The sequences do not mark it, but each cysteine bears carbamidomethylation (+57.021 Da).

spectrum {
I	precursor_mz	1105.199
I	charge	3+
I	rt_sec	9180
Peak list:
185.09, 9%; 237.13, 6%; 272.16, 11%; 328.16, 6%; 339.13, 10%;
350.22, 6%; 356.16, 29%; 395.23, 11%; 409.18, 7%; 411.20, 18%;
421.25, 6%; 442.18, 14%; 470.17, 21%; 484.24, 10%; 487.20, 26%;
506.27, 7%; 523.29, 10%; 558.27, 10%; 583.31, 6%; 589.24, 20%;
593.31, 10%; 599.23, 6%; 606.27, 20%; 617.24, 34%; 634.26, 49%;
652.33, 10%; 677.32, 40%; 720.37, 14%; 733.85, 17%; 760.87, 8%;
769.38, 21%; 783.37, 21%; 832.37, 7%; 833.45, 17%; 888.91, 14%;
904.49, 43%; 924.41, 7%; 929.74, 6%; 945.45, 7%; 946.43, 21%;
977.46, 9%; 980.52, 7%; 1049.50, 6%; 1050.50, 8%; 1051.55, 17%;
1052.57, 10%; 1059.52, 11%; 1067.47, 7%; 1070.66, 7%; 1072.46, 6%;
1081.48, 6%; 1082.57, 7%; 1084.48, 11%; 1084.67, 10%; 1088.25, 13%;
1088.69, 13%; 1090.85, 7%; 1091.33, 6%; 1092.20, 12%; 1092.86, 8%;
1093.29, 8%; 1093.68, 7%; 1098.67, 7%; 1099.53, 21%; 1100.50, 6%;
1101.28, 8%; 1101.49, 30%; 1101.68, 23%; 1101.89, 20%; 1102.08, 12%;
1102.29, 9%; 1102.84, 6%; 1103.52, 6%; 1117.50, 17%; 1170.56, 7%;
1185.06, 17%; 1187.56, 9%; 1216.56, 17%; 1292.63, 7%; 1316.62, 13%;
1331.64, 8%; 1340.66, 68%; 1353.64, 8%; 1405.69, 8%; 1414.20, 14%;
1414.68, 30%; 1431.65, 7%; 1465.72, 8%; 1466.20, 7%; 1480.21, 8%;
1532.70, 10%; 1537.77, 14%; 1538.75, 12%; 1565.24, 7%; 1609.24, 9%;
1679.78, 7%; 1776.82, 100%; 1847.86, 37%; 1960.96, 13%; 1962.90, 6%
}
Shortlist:
1) PSGNMFPTIGDVHLAPFTDEQLYMEQFTK, probability 99%
Modified residues: none
Elemental formula: C150H221N35O46S2
Calculated monoisotopic mass: 3312.5471 Da
Organism: Homo sapiens
Observed mass: 3312.575 Da
Order not fixed by the main ion series: P1-S2, G3-N4, P7-T8, G10-D11, F27-K29
Fragment matches:
m/z 1776.82: y(14)
m/z 1340.66: y(23)(2+)
m/z 634.26: b(6)
m/z 677.32: b(13)(2+)
m/z 1847.86: y(15)
m/z 617.24: b(6)-NH3
m/z 356.16: b(4)
m/z 487.20: b(5)
m/z 783.37: y(6)
m/z 946.43: y(7)
m/z 769.38: b(15)(2+)
m/z 470.17: b(5)-NH3
m/z 1099.53: precursor-NH3(3+)
m/z 606.27: a(6)
m/z 1185.06: y(20)(2+)
m/z 1117.50: b(11)
m/z 733.85: b(14)(2+)
m/z 1216.56: b(12)
m/z 1537.77: b(15)
m/z 1414.20: y(24)(2+)
m/z 888.91: y(14)(2+)
m/z 1316.62: y(10)
m/z 1960.96: y(16)
m/z 1059.52: y(8)
m/z 395.23: y(3)
m/z 272.16: TIG internal
m/z 339.13: b(4)-NH3
m/z 652.33: y(5)
m/z 523.29: y(4)
m/z 1532.70: y(12)
m/z 484.24: PTIGD internal
m/z 185.09: b(2)
m/z 1187.56: y(9)
m/z 760.87: b(15)-NH3(2+)
m/z 1331.64: b(24)(2+)
m/z 1405.69: y(24)-NH3(2+)
m/z 1353.64: b(13)
m/z 924.41: y(15)(2+)
m/z 945.45: b(9)
m/z 1679.78: y(13)
m/z 1170.56: y(9)-NH3
m/z 1431.65: y(11)
m/z 409.18: GDVH internal
m/z 1565.24: y(27)(2+)
m/z 832.37: b(8)
m/z 506.27: y(4)-NH3
m/z 328.16: a(4)
m/z 237.13: VH internal
m/z 1049.50: y(17)(2+)
m/z 421.25: VHLA internal
m/z 583.31: PTIGDV internal
m/z 350.22: VHL internal

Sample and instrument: Organism: Homo sapiens. Sample conditions: material: cell lysate tryptic digest; method: 1D RP UHPLC-MS/MS, 180 min gradient. The digestion used trypsin. The experiment used HCD for fragmentation.